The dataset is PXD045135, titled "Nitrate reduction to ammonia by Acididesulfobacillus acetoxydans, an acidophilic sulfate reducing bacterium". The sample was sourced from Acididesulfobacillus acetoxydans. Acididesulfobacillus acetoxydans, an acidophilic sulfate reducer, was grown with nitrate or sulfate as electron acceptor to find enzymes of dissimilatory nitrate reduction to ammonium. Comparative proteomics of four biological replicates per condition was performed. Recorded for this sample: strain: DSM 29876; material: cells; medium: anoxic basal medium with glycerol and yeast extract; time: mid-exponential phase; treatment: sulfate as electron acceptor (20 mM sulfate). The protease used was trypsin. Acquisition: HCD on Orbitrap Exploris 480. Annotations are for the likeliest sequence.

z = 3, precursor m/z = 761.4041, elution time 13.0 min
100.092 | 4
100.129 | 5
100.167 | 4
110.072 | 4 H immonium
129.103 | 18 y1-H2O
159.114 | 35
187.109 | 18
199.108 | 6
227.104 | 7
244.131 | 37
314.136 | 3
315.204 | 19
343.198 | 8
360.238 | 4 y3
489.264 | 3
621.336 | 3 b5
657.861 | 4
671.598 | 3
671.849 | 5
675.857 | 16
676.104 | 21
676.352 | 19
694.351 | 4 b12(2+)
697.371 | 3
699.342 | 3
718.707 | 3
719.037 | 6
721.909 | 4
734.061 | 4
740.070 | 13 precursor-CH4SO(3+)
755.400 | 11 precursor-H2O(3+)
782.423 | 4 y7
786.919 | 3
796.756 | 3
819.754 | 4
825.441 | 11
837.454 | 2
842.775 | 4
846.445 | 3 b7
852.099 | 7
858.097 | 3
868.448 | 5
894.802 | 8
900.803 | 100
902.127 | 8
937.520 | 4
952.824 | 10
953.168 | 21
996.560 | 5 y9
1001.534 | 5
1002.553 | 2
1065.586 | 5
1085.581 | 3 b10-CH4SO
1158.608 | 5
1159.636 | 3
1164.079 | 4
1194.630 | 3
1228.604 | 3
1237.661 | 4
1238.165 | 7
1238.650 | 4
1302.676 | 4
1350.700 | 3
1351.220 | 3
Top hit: RSTIYPQM[+15.9949]VGHTIAVHDGRK
Est. probability: 90%
Explained intensity: 13%
Cleavages seen: 6 of 19
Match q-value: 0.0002
From protein: Small ribosomal subunit protein uS19 (rpsS, A0A8S0Y1Z7)
Residues: 37-56
Protein's organism: Acididesulfobacillus acetoxydans
Order taken from the database: R1-Y5, P6-Q7, M8-H11, A14-D17, G18-K20